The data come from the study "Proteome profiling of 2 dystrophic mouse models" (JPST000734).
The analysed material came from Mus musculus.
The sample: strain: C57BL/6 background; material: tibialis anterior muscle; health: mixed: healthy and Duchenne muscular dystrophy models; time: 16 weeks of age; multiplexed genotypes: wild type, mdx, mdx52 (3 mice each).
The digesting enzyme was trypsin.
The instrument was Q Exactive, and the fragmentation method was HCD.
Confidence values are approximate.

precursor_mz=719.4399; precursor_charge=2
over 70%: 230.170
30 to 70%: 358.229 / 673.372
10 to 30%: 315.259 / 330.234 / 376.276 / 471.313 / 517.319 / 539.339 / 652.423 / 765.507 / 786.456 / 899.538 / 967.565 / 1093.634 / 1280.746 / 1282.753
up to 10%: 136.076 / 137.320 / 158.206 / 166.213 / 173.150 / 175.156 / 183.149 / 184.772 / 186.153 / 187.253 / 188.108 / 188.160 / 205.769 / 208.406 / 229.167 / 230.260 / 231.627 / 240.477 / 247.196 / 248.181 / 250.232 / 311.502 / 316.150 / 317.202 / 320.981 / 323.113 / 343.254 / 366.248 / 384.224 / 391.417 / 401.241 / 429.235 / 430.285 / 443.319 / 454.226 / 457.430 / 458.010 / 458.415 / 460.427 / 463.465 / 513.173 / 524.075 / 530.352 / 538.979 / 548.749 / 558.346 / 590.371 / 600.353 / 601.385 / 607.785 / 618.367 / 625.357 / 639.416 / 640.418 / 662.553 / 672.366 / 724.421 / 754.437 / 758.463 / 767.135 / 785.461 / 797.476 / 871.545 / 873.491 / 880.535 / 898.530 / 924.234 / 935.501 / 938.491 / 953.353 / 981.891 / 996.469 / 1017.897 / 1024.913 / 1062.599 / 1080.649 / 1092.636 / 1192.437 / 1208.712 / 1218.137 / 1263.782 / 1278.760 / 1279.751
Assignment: (+229.16)-QISDILYK(+229.16) (0.99)
Modifications: a TMT 6/10/11-plex tag on the N-terminus and a TMT 6/10/11-plex tag on K8; Precursor error: +0.5 ppm; Matched intensity: 60%; Protein match: Nebulin (Neb, A0A571BF58); Protein positions: 6229-6236; Organism: Mus musculus; Precursor neutral mass: 1436.865 Da
Peak annotations: 376.276 -> y1 +K(+229.16); 539.339 -> y2 +Y; 652.423 -> y3 +L; 765.507 -> y4 +I; 880.535 -> y5 +D; 967.565 -> y6 +S; 1080.649 -> y7 +I; 358.229 -> b1 +(+229.16)-Q; 471.313 -> b2 +I; 558.346 -> b3 +S; 673.372 -> b4 +D; 786.456 -> b5 +I; 899.538 -> b6 +L; 1062.599 -> b7 +Y; 330.234 -> a1; 443.319 -> a2; 530.352 -> a3; 758.463 -> a5; 871.545 -> a6; 316.150 -> internal ISD; 429.235 -> internal ISDI; 136.076 -> Y immonium; 230.170 -> cleaved tag